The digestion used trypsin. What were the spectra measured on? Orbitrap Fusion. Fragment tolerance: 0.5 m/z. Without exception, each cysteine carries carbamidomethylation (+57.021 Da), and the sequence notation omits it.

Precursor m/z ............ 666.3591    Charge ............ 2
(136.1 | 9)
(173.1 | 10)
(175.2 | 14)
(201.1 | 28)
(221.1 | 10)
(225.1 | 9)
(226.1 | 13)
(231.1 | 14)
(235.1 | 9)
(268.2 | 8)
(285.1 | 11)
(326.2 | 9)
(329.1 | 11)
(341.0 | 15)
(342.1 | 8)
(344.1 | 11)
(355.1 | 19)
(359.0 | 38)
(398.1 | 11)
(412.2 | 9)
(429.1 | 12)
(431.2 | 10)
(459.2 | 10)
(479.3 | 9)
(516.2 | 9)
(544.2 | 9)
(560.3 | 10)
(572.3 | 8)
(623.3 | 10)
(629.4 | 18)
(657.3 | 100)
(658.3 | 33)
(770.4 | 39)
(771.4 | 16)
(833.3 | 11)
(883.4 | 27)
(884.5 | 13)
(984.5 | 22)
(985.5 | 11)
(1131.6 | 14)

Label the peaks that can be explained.
y1 +R = 175.2 | y4 +QWA = 560.3 | y5^2 +P = 329.1 | y6 +I = 770.4 | y8 +TL = 984.5 | y9 +F = 1131.6 | b2 +AE = 201.1 | b4-18 = 431.2 | b5-18 = 544.2 | a2 = 173.1 | y7 or b8-17 = 883.4 | y6 13C = 771.4 | y8 13C = 985.5

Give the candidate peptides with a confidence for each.
AEFTLIPQWAR - near certain

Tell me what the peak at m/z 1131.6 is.
mz=1131.6; ion=y9; description=the last 9 residues (FTLIPQWAR), charge 1+